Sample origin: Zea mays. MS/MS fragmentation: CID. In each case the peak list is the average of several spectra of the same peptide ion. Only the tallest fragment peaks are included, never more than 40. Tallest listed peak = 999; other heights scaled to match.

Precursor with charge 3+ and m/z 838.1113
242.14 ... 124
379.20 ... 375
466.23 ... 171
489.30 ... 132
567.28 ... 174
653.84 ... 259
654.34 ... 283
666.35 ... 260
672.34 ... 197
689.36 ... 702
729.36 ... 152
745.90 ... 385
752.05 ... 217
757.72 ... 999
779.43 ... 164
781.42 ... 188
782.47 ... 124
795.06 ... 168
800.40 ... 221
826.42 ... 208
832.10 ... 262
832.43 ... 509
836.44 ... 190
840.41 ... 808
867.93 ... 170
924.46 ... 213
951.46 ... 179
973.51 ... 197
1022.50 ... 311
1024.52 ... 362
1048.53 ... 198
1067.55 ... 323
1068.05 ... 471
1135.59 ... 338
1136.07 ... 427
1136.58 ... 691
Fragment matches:
  242.14 b2
  379.20 b3
  466.23 b4
  489.30 y5
  567.28 b5
  653.84 b11²⁺
  654.34 b11²⁺+i
  666.35 b6
  672.34 y13²⁺
  729.36 y14²⁺
  745.90 b13²⁺
  757.72 y21³⁺
  779.43 b7
  781.42 b14²⁺
  800.40 y22³⁺
  832.10 prec-H2O³⁺
  832.43 prec-NH3³⁺
  836.44 y8
  951.46 y9
  973.51 y18²⁺
  1022.50 y10
  1067.55 y20²⁺
  1068.05 y20²⁺+i
  1135.59 y11
  1136.07 y21²⁺
  1136.58 y21²⁺+i
Candidate: IQHSTVLYLNHAIADFAEALASK
Estimated confidence: confident
Monoisotopic mass: 2511.3122 Da | Intensity explained: 72% | Residues the ladder does not order: Y8-L9, F16-E18, A19-K23